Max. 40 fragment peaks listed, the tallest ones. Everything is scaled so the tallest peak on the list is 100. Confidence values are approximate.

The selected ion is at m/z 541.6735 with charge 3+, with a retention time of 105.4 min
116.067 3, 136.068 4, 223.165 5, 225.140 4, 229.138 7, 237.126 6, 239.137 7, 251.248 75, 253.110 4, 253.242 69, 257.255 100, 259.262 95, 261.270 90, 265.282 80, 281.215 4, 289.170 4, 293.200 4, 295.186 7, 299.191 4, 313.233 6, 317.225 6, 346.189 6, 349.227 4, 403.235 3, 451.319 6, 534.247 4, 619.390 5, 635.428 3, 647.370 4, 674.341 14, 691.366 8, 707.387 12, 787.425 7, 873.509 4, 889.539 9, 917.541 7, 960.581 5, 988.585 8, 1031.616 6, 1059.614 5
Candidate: (tmtpro)-RDDLLAAIK(tmtpro), probability 90%
Formula: C60[13C]14H129N15[15N]4O20
Error: -1.6 ppm
Precursor neutral mass: 1621.999 Da
Interpreted peaks:
116.067 3 <n/a>, 136.068 4 <n/a>, 223.165 5 <n/a>, 225.140 4 <n/a>, 229.138 7 <n/a>, 237.126 6 <n/a>, 239.137 7 <n/a>, 251.248 75 <n/a>, 253.110 4 <n/a>, 253.242 69 <n/a>, 257.255 100 <n/a>, 259.262 95 <n/a>, 261.270 90 <n/a>, 265.282 80 <n/a>, 281.215 4 <n/a>, 289.170 4 <n/a>, 293.200 4 <n/a>, 295.186 7 <n/a>, 299.191 4 <n/a>, 313.233 6 <n/a>, 317.225 6 <n/a>, 346.189 6 <b3(2+)>, 349.227 4 <n/a>, 403.235 3 <n/a>, 451.319 6 <y1>, 534.247 4 <n/a>, 619.390 5 <n/a>, 635.428 3 <n/a>, 647.370 4 <n/a>, 674.341 14 <b3-NH3>, 691.366 8 <b3>, 707.387 12 <n/a>, 787.425 7 <b4-NH3>, 873.509 4 <n/a>, 889.539 9 <a5>, 917.541 7 <b5>, 960.581 5 <a6>, 988.585 8 <b6>, 1031.616 6 <a7>, 1059.614 5 <b7>

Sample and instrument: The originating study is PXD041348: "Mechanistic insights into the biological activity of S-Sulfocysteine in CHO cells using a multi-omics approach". Sample origin: Cricetulus griseus. The proteins had been digested by trypsin. The mass spectrometer was timsTOF Pro.